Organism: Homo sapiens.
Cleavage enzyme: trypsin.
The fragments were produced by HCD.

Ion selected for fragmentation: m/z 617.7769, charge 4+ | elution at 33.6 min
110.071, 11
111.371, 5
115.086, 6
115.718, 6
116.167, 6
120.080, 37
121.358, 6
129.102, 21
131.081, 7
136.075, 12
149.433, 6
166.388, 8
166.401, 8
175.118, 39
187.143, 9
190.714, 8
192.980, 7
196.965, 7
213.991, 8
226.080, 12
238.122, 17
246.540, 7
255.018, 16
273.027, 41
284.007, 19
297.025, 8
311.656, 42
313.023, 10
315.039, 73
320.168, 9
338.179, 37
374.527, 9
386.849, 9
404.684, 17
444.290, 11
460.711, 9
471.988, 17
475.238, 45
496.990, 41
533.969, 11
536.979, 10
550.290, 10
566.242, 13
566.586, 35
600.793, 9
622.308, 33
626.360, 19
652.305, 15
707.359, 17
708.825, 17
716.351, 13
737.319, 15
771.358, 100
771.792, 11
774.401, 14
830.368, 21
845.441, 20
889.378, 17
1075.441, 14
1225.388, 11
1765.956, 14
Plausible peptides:
1) RQEEIDYRPDGGAGDADFHYR picked at isotope +1 0.90
Matched intensity: 41%
Cleavages seen: 7 of 20
Organism: Homo sapiens
Assignments: 110.071: immonium H, 120.080: immonium F, 136.075: immonium Y, 175.118: y1, 238.122: y3^2, 311.656: y4^2, 320.168: y2-H2O, 338.179: y2, 404.684: y6^2, 475.238: y3, 566.242: y15^3, 622.308: y4, 708.825: b12^2, 771.358: b6, 830.368: b15^2